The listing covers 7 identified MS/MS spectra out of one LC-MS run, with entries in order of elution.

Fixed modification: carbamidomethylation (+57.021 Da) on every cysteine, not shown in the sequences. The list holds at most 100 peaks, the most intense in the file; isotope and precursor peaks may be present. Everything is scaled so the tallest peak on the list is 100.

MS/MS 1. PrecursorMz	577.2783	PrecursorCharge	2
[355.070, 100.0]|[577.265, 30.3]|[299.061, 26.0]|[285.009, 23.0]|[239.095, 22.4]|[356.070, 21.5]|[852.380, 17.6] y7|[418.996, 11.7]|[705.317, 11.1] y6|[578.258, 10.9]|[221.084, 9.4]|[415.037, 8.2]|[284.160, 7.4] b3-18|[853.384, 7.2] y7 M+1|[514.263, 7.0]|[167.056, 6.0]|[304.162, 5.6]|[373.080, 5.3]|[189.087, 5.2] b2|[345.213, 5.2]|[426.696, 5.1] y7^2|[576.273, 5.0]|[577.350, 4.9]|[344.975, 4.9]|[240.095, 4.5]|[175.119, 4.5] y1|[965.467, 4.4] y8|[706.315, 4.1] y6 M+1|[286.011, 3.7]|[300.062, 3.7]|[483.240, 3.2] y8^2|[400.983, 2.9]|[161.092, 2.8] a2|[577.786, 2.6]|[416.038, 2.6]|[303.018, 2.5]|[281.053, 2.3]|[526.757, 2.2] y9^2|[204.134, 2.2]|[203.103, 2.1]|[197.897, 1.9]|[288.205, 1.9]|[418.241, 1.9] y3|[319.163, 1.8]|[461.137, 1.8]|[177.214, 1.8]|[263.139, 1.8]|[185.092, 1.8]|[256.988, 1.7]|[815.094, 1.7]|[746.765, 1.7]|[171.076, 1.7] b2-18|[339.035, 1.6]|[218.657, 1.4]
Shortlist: {"TSLFGDDKDR": "99%"}
Mods: none
Molecular formula: C48H76N14O19
Calculated mass: 1152.5411 Da
Source protein: Arginine--tRNA ligase (argS, O67068)
Organism: Aquifex aeolicus

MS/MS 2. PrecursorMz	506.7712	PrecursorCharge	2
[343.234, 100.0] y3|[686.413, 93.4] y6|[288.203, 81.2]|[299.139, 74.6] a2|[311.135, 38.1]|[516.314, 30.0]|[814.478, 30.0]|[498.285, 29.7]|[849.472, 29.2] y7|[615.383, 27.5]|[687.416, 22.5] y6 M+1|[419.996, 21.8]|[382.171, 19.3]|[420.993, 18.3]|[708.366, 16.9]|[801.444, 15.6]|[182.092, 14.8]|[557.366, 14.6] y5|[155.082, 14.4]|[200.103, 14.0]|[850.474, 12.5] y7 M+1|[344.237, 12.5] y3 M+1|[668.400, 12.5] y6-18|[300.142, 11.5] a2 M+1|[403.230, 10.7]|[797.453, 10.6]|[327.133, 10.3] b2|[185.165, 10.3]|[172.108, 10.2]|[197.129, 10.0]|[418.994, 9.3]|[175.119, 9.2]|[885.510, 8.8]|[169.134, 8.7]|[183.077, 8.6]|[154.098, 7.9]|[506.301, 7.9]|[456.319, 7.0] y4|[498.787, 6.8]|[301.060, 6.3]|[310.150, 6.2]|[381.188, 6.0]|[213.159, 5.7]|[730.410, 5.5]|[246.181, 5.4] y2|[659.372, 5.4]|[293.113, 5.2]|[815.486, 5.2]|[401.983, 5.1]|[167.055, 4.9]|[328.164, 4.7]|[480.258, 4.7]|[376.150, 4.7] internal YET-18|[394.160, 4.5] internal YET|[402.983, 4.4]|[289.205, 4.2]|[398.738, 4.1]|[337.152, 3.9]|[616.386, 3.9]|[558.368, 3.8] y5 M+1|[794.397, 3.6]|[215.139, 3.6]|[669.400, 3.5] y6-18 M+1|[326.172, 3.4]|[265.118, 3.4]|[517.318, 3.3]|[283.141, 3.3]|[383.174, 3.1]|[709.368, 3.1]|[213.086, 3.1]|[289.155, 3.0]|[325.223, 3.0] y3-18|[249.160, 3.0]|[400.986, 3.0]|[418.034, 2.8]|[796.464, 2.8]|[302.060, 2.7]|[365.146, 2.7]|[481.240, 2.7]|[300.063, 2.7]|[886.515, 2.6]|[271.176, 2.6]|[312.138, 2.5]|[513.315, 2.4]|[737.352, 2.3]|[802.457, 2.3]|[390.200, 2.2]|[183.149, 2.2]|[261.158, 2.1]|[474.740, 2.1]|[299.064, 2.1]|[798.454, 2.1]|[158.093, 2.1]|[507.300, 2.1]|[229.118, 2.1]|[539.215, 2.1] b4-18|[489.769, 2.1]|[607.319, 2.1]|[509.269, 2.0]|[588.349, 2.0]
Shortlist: {"YYETIPVK": "99%"}
Mods: none
Molecular formula: C49H73N9O14
Calculated mass: 1011.5277 Da
Source protein: 2-dehydro-3-deoxyphosphooctonate aldolase (kdsA, O66496)
Organism: Aquifex aeolicus
Likely co-fragmented peptide: QAQAVLDLR (2+, m/z 507.29): y1 175.12, b2 200.10, y2 288.20, b3 328.16, y3 403.23, y4 516.31, y5 615.38, y7 814.48, y8 885.51

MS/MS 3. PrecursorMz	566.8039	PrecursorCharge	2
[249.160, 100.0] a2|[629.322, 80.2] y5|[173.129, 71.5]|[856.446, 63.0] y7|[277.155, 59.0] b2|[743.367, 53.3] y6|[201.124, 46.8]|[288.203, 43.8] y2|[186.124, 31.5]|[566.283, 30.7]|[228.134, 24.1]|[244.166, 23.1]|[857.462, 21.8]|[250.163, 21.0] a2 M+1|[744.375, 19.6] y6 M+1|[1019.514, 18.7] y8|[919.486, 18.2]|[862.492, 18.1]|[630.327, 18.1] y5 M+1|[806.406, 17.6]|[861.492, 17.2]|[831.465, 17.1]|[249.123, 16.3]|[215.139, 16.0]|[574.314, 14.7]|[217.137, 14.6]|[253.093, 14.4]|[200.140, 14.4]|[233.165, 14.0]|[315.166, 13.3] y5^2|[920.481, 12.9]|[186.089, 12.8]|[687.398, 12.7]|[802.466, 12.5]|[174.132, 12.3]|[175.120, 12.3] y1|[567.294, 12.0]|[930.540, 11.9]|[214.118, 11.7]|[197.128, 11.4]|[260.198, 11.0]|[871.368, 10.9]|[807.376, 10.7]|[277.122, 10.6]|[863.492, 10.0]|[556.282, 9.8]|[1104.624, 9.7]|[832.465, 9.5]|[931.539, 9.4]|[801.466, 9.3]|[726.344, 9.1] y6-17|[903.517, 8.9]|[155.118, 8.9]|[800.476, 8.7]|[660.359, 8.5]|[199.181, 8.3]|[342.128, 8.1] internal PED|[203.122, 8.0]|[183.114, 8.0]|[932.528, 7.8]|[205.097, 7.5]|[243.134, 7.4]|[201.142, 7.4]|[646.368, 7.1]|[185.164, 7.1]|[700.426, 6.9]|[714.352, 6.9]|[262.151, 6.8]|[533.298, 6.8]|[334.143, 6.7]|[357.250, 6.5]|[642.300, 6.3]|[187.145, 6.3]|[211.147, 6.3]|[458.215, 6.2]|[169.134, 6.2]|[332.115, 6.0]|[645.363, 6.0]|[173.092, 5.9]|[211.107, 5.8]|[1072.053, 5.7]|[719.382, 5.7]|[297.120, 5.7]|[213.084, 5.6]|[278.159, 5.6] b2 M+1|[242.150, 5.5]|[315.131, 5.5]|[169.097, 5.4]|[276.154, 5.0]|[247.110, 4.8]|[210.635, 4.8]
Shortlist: {"LYINPEDLR": "99%"}
Mods: none
Molecular formula: C51H81N13O16
Calculated mass: 1131.5924 Da
Source protein: Flagellar assembly protein FliH/Type III secretion system HrpE domain-containing protein (aq_1596, O67532)
Organism: Aquifex aeolicus

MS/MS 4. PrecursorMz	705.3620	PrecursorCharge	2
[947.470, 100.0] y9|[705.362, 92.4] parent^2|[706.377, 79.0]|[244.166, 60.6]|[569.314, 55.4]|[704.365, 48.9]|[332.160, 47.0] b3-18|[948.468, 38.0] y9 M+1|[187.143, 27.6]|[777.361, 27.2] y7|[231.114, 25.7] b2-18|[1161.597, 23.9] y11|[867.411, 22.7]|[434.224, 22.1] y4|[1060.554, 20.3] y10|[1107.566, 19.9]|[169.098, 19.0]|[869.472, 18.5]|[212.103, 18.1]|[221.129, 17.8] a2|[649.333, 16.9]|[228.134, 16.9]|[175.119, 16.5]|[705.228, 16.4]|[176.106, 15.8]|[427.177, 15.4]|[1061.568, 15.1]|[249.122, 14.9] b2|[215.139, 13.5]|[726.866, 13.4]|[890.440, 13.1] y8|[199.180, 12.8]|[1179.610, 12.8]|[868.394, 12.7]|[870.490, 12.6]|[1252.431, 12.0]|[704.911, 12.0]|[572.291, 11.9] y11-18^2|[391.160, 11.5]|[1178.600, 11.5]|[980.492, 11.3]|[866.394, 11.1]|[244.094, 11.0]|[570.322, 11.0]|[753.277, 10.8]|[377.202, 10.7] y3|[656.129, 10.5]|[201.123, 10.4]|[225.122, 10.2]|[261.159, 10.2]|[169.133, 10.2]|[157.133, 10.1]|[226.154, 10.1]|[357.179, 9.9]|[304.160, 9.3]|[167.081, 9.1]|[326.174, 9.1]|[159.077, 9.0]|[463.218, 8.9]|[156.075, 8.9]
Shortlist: {"FTTIGIEDVGTEK": "99%"}
Mods: none
Molecular formula: C62H100N14O23
Calculated mass: 1408.7086 Da
Source protein: Polyribonucleotide nucleotidyltransferase (pnp, O66593)
Organism: Aquifex aeolicus

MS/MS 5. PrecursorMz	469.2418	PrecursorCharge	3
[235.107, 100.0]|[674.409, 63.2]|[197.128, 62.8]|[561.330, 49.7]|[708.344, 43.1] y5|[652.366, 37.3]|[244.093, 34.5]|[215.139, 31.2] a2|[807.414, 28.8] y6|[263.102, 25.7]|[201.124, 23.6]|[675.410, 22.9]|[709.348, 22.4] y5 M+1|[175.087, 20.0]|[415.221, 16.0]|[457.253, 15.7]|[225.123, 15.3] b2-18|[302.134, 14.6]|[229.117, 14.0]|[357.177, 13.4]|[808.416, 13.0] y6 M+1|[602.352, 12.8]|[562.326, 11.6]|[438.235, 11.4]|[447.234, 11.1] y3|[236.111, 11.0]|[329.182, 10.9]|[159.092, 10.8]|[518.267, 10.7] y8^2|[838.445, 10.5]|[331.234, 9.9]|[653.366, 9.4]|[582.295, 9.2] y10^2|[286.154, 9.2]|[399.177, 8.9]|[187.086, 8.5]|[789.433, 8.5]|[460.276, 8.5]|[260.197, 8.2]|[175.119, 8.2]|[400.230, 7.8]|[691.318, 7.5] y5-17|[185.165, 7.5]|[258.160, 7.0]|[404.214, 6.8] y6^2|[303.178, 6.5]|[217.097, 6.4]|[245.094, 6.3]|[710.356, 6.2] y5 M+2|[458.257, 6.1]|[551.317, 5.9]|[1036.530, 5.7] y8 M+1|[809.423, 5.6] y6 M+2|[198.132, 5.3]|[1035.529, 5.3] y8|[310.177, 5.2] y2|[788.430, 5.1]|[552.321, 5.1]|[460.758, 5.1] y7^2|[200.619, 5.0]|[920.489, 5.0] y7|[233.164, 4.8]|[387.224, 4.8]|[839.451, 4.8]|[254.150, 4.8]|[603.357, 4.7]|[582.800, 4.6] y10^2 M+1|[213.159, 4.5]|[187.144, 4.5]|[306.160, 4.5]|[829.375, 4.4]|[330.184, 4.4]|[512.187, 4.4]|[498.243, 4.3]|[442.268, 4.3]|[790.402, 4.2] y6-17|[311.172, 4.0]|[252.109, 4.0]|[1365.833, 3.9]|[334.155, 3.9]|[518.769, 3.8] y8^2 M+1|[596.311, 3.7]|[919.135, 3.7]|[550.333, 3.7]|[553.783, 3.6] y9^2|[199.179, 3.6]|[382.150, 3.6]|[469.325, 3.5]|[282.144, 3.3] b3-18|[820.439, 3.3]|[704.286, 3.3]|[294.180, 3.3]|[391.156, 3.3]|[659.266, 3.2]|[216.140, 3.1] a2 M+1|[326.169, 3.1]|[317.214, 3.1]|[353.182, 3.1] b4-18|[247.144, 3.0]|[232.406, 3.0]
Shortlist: {"ELGADLVFNHYK": "99%"}
Mods: none
Molecular formula: C65H96N16O19
Calculated mass: 1404.7038 Da
Source protein: Alcohol dehydrogenase (adh1, O67374)
Organism: Aquifex aeolicus
Likely co-fragmented peptide: VWTIGSFK (2+, m/z 469.26): b2 286.15, y2 294.18, y4 438.24, y5 551.32, y6 652.37, y7 838.45

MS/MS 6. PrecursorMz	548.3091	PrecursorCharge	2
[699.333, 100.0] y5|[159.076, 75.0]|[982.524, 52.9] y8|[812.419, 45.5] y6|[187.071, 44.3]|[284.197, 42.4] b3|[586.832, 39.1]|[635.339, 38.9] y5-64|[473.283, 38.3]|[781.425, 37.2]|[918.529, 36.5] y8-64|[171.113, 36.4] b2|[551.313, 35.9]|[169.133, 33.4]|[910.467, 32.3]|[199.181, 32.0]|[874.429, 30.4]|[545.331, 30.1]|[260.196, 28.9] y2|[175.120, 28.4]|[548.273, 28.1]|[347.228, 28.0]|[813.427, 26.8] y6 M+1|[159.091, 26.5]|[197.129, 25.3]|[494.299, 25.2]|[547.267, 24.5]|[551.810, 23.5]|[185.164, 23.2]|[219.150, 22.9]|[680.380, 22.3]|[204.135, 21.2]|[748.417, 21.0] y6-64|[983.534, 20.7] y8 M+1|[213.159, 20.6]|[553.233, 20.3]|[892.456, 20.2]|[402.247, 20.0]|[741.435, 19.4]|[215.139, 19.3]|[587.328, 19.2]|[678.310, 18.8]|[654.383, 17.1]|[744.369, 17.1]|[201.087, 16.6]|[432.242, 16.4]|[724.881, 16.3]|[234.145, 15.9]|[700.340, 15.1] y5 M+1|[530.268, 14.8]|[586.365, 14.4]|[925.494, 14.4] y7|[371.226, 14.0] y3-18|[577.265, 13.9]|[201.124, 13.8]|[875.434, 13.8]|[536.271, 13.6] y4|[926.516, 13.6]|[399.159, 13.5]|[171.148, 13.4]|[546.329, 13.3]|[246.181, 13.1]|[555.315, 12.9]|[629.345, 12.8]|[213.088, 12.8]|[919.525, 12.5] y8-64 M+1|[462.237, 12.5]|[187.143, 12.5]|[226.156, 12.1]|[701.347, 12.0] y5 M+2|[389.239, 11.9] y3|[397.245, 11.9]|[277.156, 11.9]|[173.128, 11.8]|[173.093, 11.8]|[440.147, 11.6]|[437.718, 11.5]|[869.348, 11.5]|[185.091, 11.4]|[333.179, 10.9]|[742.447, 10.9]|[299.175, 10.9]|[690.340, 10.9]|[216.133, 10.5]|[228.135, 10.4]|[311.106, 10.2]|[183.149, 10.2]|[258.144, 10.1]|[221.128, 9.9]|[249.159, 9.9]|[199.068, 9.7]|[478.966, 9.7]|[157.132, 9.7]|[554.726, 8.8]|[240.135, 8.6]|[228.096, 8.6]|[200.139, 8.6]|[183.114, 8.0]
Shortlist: {"LGLIYM[Oxidation]EIK": "99%"}
Mods: oxidation on M6
Molecular formula: C51H86N10O14S
Calculated mass: 1094.6046 Da
Source protein: Roadblock/LAMTOR2 domain-containing protein (aq_1847, O67700)
Organism: Aquifex aeolicus

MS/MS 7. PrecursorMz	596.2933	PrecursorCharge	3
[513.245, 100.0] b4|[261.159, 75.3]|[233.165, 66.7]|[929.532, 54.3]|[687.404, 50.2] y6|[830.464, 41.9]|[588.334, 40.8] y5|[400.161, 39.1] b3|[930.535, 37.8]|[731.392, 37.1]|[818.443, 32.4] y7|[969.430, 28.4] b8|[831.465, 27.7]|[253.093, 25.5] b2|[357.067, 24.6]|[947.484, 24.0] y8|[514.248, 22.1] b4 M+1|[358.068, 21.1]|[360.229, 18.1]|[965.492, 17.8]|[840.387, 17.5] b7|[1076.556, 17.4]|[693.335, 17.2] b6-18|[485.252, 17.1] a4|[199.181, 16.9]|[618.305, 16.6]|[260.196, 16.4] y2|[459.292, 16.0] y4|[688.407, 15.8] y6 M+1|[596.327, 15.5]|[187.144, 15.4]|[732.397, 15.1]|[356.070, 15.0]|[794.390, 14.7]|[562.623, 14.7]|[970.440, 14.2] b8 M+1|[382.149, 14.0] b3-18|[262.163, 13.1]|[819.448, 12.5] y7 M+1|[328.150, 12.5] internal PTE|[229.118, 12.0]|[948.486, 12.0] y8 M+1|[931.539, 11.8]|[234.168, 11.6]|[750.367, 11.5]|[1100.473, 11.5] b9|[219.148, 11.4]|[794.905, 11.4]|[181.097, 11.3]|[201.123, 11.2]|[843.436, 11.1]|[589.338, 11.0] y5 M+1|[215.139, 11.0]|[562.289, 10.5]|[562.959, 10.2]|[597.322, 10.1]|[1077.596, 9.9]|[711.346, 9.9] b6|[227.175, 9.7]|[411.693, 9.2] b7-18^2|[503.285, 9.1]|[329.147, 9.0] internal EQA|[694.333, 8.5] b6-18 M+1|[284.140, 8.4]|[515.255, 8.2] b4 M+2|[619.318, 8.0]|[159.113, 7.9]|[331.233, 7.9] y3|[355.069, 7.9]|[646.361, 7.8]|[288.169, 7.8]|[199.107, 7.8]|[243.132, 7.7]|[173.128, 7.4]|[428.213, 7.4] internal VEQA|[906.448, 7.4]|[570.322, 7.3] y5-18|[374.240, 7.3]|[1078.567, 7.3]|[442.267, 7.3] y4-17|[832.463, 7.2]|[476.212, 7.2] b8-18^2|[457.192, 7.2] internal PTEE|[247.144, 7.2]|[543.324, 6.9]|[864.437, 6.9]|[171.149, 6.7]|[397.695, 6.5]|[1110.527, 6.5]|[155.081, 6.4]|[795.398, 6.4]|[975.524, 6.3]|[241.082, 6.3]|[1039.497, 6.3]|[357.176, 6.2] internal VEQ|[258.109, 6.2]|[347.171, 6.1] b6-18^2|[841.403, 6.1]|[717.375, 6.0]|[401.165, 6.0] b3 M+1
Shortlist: {"HDFIPTEEMVEQAIK": "99%"}
Mods: none
Molecular formula: C79H123N19O26S
Calculated mass: 1785.8607 Da
Source protein: Thioredoxin domain-containing protein (aq_419, O66735)
Organism: Aquifex aeolicus
Likely co-fragmented peptide: IFVVLDELNK (2+, m/z 595.35): b2 261.16, b3 360.23, y3 374.24, y4 503.29, y5 618.31, y6 731.39, y7 830.46, b8 929.53

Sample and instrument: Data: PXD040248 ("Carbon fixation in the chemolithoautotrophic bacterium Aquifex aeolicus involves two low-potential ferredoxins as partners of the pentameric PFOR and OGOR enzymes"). Taxonomy: Aquifex aeolicus. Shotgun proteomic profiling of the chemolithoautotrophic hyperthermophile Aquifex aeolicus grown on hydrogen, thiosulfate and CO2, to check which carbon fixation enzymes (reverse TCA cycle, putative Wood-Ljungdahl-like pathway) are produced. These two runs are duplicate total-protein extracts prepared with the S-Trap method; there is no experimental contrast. Recorded for this sample: strain: VF5; material: cells; medium: SME mineral medium with thiosulfate under H2/CO2; time: late exponential phase; extract: total protein extract (5% SDS), S-Trap digestion. The sample was digested using trypsin. Instrument and fragmentation method: Q Exactive, HCD.